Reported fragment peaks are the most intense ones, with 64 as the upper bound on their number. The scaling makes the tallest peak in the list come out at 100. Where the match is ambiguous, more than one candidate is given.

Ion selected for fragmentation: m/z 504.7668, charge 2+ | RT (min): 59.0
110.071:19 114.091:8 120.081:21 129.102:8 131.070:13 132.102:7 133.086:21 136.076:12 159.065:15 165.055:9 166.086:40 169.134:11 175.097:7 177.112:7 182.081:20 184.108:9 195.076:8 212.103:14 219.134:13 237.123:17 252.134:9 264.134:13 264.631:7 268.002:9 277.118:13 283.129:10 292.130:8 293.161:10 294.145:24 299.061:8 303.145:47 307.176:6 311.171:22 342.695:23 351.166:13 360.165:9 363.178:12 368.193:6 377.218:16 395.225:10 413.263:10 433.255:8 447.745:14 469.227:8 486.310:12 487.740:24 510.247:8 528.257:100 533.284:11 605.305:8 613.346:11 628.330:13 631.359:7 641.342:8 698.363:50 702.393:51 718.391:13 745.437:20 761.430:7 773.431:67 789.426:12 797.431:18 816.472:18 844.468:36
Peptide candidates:
1. NPVGLPQHF, 0.99
PTMs: none
Calculated mass: 1007.5189 Da
Mass error: +0.2 ppm
Backbone bonds with an ion: 7 of 8
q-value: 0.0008
Source protein: Histone-lysine N-methyltransferase 2C (KMT2C, Q8NEZ4)
Residues: 2533-2541
Peak identities: 110.071 = imm(H) | 120.081 = imm(F) | 166.086 = y1 | 184.108 = a2 | 195.076 = b2-17 | 212.103 = b2 | 264.631 = y4^2 | 293.161 = b3-18 | 294.145 = b3-17 | 303.145 = y2 | 311.171 = b3 | 351.166 = b4-17 | 363.178 = PQH internal | 368.193 = b4 | 447.745 = y8^2 | 510.247 = y4-18 | 528.257 = y4 | 641.342 = y5 | 698.363 = y6 | 797.431 = y7

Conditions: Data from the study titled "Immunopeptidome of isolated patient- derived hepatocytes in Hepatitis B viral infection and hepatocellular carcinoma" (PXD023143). Sample source (organism): Homo sapiens. Recorded for this sample: extract: HLA-I bound peptides (immunoprecipitation). Enzyme: none (no digestion step). The mass spectrometer used was Orbitrap Fusion Lumos, with HCD as the fragmentation method.